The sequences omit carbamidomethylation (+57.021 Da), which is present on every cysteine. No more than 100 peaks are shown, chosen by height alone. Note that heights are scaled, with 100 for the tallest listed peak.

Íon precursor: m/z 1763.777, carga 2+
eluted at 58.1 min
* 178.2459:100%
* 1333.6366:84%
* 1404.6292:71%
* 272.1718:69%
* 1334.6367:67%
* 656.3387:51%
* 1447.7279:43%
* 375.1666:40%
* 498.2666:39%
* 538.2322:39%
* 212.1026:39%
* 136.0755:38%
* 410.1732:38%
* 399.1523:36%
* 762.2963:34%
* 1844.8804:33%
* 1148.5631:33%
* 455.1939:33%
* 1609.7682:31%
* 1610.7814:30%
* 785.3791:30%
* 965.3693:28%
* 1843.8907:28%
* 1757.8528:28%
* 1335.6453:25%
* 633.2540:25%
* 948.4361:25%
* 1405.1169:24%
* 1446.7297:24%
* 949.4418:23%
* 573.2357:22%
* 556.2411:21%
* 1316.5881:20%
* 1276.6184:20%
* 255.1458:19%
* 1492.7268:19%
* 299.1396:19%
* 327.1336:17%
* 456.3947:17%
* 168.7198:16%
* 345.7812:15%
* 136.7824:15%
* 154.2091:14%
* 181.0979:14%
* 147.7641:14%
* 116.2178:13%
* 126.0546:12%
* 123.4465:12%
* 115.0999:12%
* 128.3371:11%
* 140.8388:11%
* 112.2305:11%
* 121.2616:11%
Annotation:
272.1718 y2 +PR
498.2666 y4 +PE
656.3387 y6 +GT
785.3791 y7 +E
948.4361 y8 +Y
1148.5631 y10 +SL
1276.6184 y11 +Q
1333.6366 y12 +G
1446.7297 y13 +I
1609.7682 y14 +Y
1843.8907 y16 +SF
1404.6292 y25²⁺
327.1336 b2 +YY
455.1939 b3 +Q
556.2411 b4 +T
255.1458 y2-NH3
538.2322 b4-H2O
299.1396 a2
212.1026 internal-PN
375.1666 internal-YPN
136.0755 immonium Y
949.4418 y8 M+1
1334.6367 y12 M+1
1335.6453 y12 M+2
1610.7814 y14 M+1
1844.8804 y16 M+1
Suggested sequence: YYQTYPNGDYAEM[+15.9949]ASFYIGQSLYEGTPEPR
Reliability: 0.99
Alternatives: none found
Explained intensity: 61% | Cleavages seen: 15 of 29 | Neutral mass: 3525.539 Da

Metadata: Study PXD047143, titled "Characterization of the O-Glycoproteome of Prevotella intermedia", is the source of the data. Taxonomy: Prevotella intermedia ATCC 25611 = DSM 20706. Sample details: strain: ATCC 25611. The sample was digested using trypsin. Instrument of acquisition: Orbitrap Fusion Lumos.